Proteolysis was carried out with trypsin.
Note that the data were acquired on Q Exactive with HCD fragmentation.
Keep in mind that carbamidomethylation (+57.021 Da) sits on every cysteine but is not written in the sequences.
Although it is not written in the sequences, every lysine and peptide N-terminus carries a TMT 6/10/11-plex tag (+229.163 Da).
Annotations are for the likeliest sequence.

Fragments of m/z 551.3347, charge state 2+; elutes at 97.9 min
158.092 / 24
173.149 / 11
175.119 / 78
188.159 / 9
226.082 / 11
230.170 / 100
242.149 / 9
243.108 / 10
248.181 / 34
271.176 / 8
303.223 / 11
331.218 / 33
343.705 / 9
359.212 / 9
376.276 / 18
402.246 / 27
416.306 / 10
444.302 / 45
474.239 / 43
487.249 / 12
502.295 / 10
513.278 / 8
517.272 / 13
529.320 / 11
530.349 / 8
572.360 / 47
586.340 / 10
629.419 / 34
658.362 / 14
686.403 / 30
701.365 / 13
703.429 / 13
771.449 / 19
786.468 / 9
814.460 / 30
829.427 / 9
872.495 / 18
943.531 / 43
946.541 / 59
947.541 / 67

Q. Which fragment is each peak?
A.
| m/z | ion |
|---|---|
| 158.092 | y1-NH3 |
| 175.119 | y1 |
| 230.170 | intact tag |
| 271.176 | y2-NH3 |
| 303.223 | a1 |
| 331.218 | b1 |
| 416.306 | a2 |
| 444.302 | b2 |
| 513.278 | y4-NH3 |
| 572.360 | b3 |
| 658.362 | y5 |
| 686.403 | b4 |
| 771.449 | y6 |
| 786.468 | a5 |
| 814.460 | b5 |

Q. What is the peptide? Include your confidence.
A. TIQNQLR
Confidence: high, 99%
Not ruled out: nothing close

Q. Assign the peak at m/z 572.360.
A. m/z 572.360 represents b3, namely the first 3 residues (TIQ), charge 1+.

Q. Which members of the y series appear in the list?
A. y1, y5 and y6.

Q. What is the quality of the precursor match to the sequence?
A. Theory gives m/z 551.3325; the error is then +3.9 ppm.

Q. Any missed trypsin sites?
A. Missed cleavages: none.